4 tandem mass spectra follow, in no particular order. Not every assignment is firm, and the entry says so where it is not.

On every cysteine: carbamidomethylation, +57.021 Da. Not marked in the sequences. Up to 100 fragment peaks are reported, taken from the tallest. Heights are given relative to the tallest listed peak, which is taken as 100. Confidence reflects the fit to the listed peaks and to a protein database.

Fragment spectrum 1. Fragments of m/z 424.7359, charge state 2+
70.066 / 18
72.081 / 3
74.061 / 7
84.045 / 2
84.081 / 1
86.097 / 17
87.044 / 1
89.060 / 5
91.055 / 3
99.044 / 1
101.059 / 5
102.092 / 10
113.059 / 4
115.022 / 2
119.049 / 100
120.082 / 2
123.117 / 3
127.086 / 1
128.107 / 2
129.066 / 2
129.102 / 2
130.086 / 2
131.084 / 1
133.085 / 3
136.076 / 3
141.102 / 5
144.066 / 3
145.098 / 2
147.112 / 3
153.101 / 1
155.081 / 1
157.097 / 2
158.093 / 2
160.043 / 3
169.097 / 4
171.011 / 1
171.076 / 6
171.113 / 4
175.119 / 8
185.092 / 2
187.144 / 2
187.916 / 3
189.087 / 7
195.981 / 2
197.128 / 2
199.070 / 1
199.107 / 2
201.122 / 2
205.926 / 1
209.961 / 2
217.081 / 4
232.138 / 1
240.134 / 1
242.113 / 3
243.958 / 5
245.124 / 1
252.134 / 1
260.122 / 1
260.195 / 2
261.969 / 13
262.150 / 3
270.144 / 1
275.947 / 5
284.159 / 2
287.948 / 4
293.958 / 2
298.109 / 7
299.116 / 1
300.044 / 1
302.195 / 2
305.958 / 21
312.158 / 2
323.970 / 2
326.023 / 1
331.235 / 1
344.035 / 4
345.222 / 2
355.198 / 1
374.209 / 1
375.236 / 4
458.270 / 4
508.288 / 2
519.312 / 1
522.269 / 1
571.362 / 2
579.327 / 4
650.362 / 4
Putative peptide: TPAAYIGR - near certain, 99%
Species: Mus musculus | Precursor neutral mass: 847.457 Da | Stretches of unproven order: none
Marked peaks:
70.066 → P immonium
86.097 → L/I immonium
175.119 → y1
74.061 → a1
650.362 → y6
171.113 → a2
579.327 → y5
136.076 → Y immonium
199.107 → b2
345.222 → y3
508.288 → y4
158.093 → y1-NH3
270.144 → b3
240.134 → int PAA
374.209 → y7^2
252.134 → b3-H2O
232.138 → y2

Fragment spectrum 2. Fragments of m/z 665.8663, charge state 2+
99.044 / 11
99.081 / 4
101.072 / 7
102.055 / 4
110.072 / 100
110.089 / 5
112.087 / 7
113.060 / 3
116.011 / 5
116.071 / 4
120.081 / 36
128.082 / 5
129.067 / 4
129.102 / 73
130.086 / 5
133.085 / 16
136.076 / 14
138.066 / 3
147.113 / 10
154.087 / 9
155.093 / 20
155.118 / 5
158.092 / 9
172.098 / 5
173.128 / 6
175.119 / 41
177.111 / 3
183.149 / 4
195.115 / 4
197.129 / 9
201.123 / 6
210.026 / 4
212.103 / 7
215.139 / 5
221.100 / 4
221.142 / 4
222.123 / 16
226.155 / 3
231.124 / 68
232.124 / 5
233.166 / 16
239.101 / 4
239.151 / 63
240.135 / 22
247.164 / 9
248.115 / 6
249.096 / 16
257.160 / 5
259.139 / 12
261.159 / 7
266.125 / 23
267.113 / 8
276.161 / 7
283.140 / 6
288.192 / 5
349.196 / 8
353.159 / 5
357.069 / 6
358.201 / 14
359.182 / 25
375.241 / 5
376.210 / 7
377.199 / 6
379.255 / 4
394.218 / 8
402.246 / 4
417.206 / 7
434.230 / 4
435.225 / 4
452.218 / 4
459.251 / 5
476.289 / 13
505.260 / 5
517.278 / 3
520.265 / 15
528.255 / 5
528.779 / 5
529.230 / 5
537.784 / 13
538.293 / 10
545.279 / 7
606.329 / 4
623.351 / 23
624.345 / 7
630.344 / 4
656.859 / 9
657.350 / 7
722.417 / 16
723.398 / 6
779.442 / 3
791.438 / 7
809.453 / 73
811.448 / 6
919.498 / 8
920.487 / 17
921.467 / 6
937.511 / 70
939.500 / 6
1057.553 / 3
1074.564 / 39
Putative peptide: QKHQSVFTVTR - near certain, 99%
Precursor neutral mass: 1329.718 Da | Stretches of unproven order: Q1-K2
Marked peaks:
110.072 → H immonium
809.453 → y7
937.511 → y8
239.151 → b2-H2O
175.119 → y1
1074.564 → y9
120.081 → F immonium
266.125 → int HQ
623.351 → y5
240.135 → b2-NH3
920.487 → y8-NH3
722.417 → y6
358.201 → y3-NH3
476.289 → y4
537.784 → y9^2
259.139 → y2-NH3
656.859 → p-H2O^2
158.092 → y1-NH3
394.218 → b3
919.498 → y8-H2O
101.072 → a1
276.161 → y2
112.087 → R-NH3 immonium
657.350 → p-NH3^2
376.210 → b3-H2O
791.438 → y7-H2O
201.123 → int TV
173.128 → int TV-CO
377.199 → b3-NH3
375.241 → y3
505.260 → b4-NH3
528.779 → y9-H2O^2
257.160 → b2
353.159 → int HQS
459.251 → y4-NH3
435.225 → int SVFT
606.329 → y5-NH3
1057.553 → y9-NH3

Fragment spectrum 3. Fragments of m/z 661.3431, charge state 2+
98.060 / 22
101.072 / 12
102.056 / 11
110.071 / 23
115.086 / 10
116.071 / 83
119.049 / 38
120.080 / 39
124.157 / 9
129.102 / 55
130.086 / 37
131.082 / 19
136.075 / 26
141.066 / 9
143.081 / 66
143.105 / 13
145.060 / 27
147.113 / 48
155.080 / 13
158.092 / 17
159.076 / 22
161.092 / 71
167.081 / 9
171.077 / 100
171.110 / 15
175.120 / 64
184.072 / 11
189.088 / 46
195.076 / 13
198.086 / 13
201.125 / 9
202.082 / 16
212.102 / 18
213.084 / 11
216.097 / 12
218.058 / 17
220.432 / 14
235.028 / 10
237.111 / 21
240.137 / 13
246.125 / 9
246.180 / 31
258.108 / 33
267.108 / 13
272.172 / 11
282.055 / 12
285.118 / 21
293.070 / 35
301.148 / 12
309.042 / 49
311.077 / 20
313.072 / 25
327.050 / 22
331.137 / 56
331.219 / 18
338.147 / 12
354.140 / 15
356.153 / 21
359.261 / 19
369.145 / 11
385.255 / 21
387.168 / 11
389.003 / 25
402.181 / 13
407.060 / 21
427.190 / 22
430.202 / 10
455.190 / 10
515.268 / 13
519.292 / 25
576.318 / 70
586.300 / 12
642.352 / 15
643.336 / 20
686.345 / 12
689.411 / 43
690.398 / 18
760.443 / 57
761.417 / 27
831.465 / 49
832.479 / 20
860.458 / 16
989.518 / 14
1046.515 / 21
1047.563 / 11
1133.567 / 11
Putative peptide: STSGGTAALGCLVK - near certain, 99%
Species: Mus musculus | Precursor neutral mass: 1320.672 Da | Stretches of unproven order: S1-T2, S3-T6
Marked peaks:
171.077 → b2-H2O
161.092 → a2
576.318 → y5
760.443 → y7
129.102 → y1-H2O
831.465 → y8
147.113 → y1
189.088 → b2
689.411 → y6
130.086 → y1-NH3
258.108 → b3-H2O
246.180 → y2
519.292 → y4
359.261 → y3
202.082 → int SGG
402.181 → int ALGC
198.086 → int GGT-H2O
515.268 → y11-NH3^2
216.097 → int GGT
184.072 → int SGG-H2O

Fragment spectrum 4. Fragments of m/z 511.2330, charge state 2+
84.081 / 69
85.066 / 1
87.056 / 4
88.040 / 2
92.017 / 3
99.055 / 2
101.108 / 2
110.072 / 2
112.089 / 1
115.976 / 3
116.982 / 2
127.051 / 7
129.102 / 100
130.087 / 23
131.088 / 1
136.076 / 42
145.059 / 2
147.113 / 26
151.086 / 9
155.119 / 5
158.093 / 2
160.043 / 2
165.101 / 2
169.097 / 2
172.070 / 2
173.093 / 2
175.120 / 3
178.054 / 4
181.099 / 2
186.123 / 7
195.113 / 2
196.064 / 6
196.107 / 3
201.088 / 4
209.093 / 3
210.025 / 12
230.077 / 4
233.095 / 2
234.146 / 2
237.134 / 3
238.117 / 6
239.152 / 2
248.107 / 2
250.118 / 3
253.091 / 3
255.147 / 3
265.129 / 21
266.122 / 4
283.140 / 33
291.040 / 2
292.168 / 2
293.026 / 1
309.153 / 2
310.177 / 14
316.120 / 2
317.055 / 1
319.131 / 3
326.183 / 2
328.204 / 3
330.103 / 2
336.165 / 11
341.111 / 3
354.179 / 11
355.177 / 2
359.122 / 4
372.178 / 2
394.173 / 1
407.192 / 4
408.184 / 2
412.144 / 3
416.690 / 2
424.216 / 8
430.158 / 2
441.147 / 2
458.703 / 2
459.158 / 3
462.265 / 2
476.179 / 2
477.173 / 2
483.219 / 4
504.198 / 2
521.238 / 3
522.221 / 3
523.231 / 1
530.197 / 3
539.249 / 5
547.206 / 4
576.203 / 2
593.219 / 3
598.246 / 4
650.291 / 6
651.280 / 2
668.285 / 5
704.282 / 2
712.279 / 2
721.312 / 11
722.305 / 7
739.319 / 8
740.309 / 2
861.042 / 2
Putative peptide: no reliable match
Precursor neutral mass: 1020.451 Da

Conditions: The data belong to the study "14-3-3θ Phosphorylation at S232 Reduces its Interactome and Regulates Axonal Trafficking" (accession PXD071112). Sampled organism(s): Mus musculus. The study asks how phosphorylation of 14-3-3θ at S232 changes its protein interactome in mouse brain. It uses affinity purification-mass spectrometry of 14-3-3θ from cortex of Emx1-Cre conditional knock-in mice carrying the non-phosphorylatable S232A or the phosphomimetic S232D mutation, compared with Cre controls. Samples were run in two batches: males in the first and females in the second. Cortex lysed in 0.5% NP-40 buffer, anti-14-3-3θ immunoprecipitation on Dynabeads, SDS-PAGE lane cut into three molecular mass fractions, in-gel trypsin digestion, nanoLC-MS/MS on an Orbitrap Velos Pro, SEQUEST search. Digestion of the proteins employed trypsin. Which instrument and fragmentation? LTQ Orbitrap Velos and HCD.